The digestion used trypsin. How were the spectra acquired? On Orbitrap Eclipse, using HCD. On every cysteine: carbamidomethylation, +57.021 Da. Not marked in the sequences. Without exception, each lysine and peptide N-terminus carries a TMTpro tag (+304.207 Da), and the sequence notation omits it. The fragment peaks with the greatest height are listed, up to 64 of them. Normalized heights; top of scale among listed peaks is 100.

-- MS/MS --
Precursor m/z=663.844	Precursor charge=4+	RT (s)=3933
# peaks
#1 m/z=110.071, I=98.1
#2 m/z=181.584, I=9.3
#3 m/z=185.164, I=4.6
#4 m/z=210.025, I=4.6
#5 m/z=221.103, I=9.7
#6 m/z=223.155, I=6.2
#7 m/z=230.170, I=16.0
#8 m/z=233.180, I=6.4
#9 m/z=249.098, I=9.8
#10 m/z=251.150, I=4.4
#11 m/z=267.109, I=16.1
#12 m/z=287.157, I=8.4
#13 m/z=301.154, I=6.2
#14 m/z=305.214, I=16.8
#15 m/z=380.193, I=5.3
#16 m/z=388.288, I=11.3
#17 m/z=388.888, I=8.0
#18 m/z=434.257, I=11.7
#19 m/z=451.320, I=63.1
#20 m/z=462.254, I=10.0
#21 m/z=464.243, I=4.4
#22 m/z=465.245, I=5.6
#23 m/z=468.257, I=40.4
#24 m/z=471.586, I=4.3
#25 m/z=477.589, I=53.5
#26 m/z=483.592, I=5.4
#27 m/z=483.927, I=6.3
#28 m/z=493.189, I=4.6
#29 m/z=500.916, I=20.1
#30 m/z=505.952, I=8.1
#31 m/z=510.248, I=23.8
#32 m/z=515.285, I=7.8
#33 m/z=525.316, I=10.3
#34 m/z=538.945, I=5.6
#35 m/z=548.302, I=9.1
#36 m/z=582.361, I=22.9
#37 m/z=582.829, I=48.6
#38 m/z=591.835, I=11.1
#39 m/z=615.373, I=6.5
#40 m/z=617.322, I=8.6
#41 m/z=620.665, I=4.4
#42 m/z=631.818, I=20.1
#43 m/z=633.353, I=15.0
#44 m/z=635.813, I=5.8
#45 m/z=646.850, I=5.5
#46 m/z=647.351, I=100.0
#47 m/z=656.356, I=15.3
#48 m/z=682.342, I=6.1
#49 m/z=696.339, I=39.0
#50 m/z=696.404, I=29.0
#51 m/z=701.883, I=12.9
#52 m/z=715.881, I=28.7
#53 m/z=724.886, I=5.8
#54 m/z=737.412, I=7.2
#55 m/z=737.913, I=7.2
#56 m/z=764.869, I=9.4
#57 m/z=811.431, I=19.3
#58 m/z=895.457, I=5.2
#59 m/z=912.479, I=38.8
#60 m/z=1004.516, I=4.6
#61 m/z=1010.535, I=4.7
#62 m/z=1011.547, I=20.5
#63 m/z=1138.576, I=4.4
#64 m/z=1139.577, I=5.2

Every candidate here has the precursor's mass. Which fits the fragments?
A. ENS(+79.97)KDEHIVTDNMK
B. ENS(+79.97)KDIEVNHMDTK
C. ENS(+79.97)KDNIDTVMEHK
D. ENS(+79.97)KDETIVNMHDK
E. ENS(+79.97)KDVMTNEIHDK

(A)

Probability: 0.99
Fragment assignments: y1 +K at 451.320, y2 +M at 582.361, y3 +N at 696.404, y4 +D at 811.431, y5 +T at 912.479, y6 +V at 1011.547, b1 +E at 434.257, b2 +N at 548.302, b5++ +S(+79.97)KD at 631.818, b6++ +E at 696.339, b7++ +H at 764.869, b7+++ at 510.248, y5-NH3 at 895.457, b3-H3PO4 at 617.322, b4-H3PO4++ at 525.316, b5-H3PO4++ at 582.829, b6-H3PO4++ at 647.351, b7-H3PO4++ at 715.881, int(HI-CO) at 223.155, int(EH-H2O) at 249.098, int(HI) at 251.150, int(EH) at 267.109, int(EHI) at 380.193, H immonium at 110.071, cleaved tag at 305.214